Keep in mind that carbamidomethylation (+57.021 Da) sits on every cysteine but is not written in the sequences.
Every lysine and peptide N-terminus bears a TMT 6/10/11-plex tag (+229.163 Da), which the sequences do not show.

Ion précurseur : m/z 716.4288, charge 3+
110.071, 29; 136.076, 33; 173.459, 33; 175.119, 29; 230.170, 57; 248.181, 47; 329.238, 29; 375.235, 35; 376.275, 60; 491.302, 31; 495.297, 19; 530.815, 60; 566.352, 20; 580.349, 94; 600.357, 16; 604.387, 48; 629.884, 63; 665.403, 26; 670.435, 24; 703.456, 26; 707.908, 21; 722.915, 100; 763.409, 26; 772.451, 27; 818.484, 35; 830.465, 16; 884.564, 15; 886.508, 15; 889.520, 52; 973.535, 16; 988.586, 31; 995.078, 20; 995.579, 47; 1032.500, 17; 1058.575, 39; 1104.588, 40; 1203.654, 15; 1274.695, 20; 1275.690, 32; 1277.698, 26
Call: LKCEAVVADVLDK [99%]
Mods: only the fixed ones
Calculated monoisotopic mass: 2146.2640 Da
Error: +0.3 ppm
Matched intensity: 54%
Cleavages seen: 9 of 12
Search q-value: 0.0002
Source protein: Peroxisomal multifunctional enzyme type 2 (HSD17B4, P51659)
Protein's organism: Homo sapiens
Observed mass: 2146.265 Da
Assigned peaks: 230.17 (whole tag); 376.28 (y1); 491.30 (y2); 495.30 (b4++); 530.82 (b5++); 580.35 (b6++); 604.39 (y3); 629.88 (b7++); 665.40 (b8++); 703.46 (y4); 722.92 (b9++); 772.45 (b10++); 818.48 (y5); 886.51 (b12++); 889.52 (y6); 988.59 (y7)

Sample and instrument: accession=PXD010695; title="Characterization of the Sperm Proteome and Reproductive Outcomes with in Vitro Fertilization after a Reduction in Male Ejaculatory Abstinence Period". The sample material stems from Homo sapiens. Experimental condition: material: sperm from semen; clinical group: normal. Cleaved with trypsin. MS2 spectra: HCD, acquired on Orbitrap Fusion.